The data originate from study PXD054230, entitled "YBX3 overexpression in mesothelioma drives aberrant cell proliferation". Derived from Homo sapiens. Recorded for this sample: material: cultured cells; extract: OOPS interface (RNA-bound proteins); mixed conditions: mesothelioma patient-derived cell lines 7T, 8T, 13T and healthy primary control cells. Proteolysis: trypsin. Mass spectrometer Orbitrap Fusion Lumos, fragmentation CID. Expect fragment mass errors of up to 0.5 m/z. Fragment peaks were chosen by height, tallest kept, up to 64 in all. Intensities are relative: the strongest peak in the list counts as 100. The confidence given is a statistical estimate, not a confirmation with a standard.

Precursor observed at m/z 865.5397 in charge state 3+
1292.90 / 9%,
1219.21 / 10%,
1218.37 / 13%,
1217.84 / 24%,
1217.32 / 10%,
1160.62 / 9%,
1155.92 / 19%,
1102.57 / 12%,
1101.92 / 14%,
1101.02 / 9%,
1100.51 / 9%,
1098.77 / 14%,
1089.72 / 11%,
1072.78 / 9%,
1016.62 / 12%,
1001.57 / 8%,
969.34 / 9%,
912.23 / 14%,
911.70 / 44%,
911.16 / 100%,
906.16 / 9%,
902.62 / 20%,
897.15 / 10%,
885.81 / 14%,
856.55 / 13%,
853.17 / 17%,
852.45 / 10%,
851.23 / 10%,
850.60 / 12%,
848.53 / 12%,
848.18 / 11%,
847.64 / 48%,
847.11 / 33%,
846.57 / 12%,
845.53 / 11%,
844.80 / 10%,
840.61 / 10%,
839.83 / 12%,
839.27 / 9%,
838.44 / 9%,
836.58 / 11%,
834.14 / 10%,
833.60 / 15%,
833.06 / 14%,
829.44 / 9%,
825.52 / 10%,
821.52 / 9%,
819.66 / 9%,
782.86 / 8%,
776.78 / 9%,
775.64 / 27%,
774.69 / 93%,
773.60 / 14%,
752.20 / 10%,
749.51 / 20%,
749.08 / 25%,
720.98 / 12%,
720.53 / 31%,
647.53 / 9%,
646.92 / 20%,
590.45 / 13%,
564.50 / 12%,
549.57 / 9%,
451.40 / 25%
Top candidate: [TMTpro]-IAK[TMTpro]EEIFGPVQPILK[TMTpro] (near certain)
Modified residues: a TMTpro tag on the N-terminus, a TMTpro tag on K3 and a TMTpro tag on K15 | Chemical formula: C104[13C]21H207N21[15N]6O30 | Theoretical neutral mass: 2593.6029 Da | Backbone bonds with an ion: 8 of 14 | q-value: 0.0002 | Protein match: Retinaldehyde dehydrogenase 3 (ALDH1A3, P47895) | Location: 407-421 | Organism: Homo sapiens
Fragment ions: 911.16 b11++; 774.69 y4; 847.11 b10++; 720.53 b7++; 775.64 y4 M+1; 451.40 y1; 749.08 b8++; 902.62 y5; 1098.77 y7; 590.45 b5++; 564.50 y2; 1292.90 b6; 1072.78 b14++